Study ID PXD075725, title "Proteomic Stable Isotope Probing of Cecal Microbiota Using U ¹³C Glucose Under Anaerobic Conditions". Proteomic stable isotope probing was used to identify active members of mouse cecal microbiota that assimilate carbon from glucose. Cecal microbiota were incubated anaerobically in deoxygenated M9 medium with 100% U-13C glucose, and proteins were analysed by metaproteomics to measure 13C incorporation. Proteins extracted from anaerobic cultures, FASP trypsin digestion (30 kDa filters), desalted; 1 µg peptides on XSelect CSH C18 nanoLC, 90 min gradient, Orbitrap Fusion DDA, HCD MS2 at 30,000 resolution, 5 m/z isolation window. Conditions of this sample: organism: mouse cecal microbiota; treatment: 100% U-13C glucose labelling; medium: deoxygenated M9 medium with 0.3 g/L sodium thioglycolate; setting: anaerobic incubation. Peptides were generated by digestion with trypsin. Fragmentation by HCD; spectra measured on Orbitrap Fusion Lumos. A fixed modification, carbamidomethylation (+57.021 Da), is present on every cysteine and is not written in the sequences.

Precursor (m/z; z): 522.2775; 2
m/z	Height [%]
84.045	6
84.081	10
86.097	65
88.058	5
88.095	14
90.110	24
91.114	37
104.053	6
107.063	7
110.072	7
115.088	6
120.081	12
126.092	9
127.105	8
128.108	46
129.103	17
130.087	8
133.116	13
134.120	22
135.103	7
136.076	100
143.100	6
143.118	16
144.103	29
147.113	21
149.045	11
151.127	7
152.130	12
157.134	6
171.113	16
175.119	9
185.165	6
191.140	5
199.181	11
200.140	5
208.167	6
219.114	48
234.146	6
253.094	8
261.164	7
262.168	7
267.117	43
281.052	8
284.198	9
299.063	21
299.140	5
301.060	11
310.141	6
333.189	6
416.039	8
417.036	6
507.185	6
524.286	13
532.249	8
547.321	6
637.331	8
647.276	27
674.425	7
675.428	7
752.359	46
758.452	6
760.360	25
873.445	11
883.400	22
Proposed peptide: AVLIDENNR
Match confidence: 0.75
Measured neutral mass: 1042.540 Da
Fragment matches:
m/z 84.045: Imm-E-H2O
m/z 86.097: Imm-L/I
m/z 143.118: a2
m/z 171.113: b2
m/z 175.119: y1
m/z 284.198: b3
m/z 532.249: y4
m/z 647.276: y5
m/z 760.360: y6
m/z 873.445: y7